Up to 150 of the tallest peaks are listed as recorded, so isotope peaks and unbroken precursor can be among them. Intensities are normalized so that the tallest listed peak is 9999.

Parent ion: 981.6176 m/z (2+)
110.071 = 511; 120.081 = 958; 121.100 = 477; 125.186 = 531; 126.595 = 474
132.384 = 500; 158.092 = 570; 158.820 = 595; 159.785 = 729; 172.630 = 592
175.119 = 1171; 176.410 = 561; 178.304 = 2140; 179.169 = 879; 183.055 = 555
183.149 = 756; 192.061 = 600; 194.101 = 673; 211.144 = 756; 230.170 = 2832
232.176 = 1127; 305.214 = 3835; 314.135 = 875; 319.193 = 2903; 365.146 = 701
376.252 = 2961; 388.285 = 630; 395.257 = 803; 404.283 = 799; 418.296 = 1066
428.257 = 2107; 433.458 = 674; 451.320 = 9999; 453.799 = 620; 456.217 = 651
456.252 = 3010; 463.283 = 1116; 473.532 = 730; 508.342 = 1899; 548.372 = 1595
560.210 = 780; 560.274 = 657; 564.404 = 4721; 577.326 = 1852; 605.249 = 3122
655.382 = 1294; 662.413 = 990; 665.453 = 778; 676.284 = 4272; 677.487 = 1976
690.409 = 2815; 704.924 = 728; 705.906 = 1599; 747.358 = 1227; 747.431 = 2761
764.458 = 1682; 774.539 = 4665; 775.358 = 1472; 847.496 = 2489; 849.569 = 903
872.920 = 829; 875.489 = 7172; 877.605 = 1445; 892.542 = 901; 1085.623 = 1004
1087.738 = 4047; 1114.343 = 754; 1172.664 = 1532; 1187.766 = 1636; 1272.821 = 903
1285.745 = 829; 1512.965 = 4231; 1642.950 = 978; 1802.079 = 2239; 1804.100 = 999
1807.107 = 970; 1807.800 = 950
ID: [TMTpro]-ASGGIGQPLSLLLK[TMTpro] (high)
Formula: C77[13C]14H158N18[15N]4O24
Error: +1.8 ppm
Matched intensity: 41%
Bond coverage: 11 of 13
Taxon: Mus musculus
Fragment assignments:
- whole tag, 305.214
- b1, 376.252
- y1, 451.320
- b2, 463.283
- y2, 564.404
- b4, 577.326
- a5, 662.413
- y3, 677.487
- b5, 690.409
- b6, 747.431
- a7, 847.496
- b7, 875.489
- y5, 877.605
- b9, 1085.623
- y7, 1087.738
- b10, 1172.664
- y9, 1272.821
- b11, 1285.745

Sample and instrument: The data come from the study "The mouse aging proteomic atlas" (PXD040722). Taxonomy: Mus musculus. Experimental condition: strain: C57BL/6J; genotype: wild type; mixed in run: ages 6, 15, 24 and 30 months. The digest was prepared with trypsin. For these measurements the instrument was Orbitrap Fusion Lumos.